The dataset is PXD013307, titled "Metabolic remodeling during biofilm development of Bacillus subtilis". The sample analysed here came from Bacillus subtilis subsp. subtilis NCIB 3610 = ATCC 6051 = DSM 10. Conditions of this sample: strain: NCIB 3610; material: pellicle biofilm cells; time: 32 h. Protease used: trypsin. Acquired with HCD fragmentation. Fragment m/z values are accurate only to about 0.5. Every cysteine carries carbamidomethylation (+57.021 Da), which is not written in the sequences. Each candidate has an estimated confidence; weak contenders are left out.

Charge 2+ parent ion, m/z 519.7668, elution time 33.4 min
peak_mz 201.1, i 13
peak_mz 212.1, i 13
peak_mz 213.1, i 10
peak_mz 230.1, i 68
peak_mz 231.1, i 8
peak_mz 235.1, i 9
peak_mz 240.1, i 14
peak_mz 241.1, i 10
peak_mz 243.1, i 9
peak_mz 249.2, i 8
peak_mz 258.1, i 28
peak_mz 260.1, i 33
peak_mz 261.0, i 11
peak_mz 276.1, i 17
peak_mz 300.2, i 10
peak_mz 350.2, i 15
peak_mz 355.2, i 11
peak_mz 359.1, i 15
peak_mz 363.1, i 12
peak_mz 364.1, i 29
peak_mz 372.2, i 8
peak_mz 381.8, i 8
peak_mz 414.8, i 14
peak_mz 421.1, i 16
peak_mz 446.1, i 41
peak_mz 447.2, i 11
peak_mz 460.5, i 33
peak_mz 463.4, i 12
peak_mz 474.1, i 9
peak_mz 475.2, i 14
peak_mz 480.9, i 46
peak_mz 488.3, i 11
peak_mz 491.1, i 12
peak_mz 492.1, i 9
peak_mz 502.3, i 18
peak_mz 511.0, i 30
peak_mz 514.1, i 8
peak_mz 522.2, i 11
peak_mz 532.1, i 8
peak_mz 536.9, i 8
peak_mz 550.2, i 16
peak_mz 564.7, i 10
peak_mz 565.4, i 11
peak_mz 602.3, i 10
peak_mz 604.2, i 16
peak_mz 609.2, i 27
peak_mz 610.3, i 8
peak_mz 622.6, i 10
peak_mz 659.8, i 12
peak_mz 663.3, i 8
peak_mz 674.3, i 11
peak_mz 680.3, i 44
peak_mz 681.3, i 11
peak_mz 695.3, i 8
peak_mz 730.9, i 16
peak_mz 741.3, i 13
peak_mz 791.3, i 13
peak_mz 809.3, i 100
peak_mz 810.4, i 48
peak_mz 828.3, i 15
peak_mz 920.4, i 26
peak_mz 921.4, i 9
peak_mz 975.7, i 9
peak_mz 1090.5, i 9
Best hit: TQEAYWLK (0.99)
Calculated mass: 1037.5182 Da | Bonds covered: 5 of 7 | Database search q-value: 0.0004 | From protein: Plipastatin synthase subunit A (ppsA, P39845) | Protein's organism: Bacillus subtilis | Precursor neutral mass: 1037.519 Da | Residues whose order the peaks leave open: T1-Q2, L7-K8
Peak identities: 260.1 is y2, 446.1 is y3, 609.2 is y4, 680.3 is y5, 809.3 is y6, 230.1 is b2, 359.1 is b3, 663.3 is y5-NH3, 791.3 is y6-H2O, 447.2 is y3 iso1, 610.3 is y4 iso1, 681.3 is y5 iso1, 810.4 is y6 iso1